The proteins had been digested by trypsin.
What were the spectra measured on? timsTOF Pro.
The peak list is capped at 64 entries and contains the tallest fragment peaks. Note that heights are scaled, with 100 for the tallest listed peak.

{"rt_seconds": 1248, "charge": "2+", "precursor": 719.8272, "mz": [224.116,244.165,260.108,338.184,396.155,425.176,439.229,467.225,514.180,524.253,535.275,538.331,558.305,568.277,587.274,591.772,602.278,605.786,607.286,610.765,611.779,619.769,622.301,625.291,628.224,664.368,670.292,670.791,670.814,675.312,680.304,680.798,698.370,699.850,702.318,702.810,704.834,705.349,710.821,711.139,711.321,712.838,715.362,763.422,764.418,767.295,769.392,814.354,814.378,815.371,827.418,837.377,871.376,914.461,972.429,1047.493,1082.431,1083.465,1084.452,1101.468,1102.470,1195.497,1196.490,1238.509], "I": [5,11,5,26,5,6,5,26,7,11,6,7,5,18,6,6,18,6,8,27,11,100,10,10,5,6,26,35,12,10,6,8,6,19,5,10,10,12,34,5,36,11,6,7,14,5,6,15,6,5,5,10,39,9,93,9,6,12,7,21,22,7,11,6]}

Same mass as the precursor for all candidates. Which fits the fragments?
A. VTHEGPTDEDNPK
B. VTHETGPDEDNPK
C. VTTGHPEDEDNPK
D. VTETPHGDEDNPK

VTHETGPDEDNPK (B). Per candidate, the matched b and y ions number 12 for A, 15 for B, 7 for C and 7 for D.

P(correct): 0.99
Interpreted peaks:
| m/z | ion |
|---|---|
| 244.165 | y(2) |
| 338.184 | b(3) |
| 425.176 | internal HETG |
| 439.229 | a(4) |
| 467.225 | b(4) |
| 568.277 | b(5) |
| 602.278 | y(5) |
| 607.286 | b(6)-H2O |
| 610.765 | y(11)-H2O++ |
| 619.769 | y(11)++ |
| 625.291 | b(6) |
| 670.292 | y(12)++ |
| 670.791 | y(12)++ isotope |
| 710.821 | precursor-H2O++ |
| 711.321 | precursor-NH3++ |
| 814.354 | y(7) |
| 837.377 | b(8) |
| 871.376 | y(8) |
| 972.429 | y(9) |
| 1083.465 | y(10)-H2O |
| 1084.452 | y(10)-NH3 |
| 1101.468 | y(10) |
| 1102.470 | y(10) isotope |
| 1195.497 | b(11) |
| 1238.509 | y(11) |